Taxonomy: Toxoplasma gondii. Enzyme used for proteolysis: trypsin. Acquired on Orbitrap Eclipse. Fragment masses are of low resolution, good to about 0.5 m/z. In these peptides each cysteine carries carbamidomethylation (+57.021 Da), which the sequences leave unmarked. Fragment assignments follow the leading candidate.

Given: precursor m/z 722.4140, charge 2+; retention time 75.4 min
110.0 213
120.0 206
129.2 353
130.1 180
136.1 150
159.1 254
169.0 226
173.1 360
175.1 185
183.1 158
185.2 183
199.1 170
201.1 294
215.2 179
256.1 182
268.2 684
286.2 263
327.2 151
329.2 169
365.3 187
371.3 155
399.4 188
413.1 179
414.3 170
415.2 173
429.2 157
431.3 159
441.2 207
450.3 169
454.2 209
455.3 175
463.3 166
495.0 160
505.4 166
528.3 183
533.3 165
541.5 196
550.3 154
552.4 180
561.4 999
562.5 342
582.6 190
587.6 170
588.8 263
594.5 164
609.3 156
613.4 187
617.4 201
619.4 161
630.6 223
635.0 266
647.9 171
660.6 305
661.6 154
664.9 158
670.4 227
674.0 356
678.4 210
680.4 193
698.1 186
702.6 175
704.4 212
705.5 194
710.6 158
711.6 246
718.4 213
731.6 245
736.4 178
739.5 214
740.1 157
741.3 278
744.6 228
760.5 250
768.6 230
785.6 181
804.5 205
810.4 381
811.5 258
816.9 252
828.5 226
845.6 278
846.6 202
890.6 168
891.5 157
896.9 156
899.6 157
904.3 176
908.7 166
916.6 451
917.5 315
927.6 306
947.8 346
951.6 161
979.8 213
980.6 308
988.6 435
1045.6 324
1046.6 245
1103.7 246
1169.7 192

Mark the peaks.
y3 (365.3), y5 (561.4), y6 (660.6), y7 (731.6), y8 (845.6), y9 (916.6), y10 (1045.6), b2 (173.1), b3 (286.2), b4 (399.4), b5 (528.3), b10 (980.6), y1-H2O (129.2), y8-NH3 (828.5), y9-NH3 (899.6), b3-H2O (268.2), imm F (120.0), y5 isotope (562.5), y6 isotope (661.6), y9 isotope (917.5), y10 isotope (1046.6)

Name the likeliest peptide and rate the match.
1. ATLLEANAVPVFAK (0.99)

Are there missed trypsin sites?
No missed sites.